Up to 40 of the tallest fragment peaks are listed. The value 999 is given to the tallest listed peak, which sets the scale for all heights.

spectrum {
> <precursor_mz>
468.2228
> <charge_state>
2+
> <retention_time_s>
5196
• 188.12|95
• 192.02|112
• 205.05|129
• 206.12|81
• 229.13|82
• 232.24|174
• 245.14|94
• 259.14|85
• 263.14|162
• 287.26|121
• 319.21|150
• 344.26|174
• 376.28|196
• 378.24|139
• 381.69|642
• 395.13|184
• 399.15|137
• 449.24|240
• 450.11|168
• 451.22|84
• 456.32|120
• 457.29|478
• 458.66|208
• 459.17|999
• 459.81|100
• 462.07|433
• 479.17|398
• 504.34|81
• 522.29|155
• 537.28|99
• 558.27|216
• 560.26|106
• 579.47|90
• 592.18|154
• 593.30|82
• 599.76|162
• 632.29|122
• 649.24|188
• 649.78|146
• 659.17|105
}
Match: [Acetyl]-MLGLC[Carbamidomethyl]SGR, probability 0.99
Mods: acetylation on the N-terminus and carbamidomethylation on C5
Theoretical neutral mass: 934.4365 Da
Mass error: -5.8 ppm
Matched intensity: 46%
Cleavages seen: 6 of 7
Protein match: Uncharacterized protein (AB1Y20_003966, A0AB34J8I8)
Position in protein: 1-8
Explained peaks: {"y2 +GR": 232.24, "y3 +S": 319.21, "y4 +C[Carbamidomethyl]": 479.17, "y5 +L": 592.18, "y6 +G": 649.24, "y7^2 +L": 381.69, "b2 +[Acetyl]-ML": 287.26, "b3 +G": 344.26, "b4 +L": 457.29, "a2": 259.14, "p-H2O^2": 459.17}

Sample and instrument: Sample species: Prymnesium parvum. Sample details: strain: 12B1; material: lyophilized cell pellet; extract: tryptic peptides (urea/SDS lysate). Proteins were subjected to digestion with trypsin. Measured on Orbitrap Fusion (CID). Fragment m/z values are accurate only to about 0.5.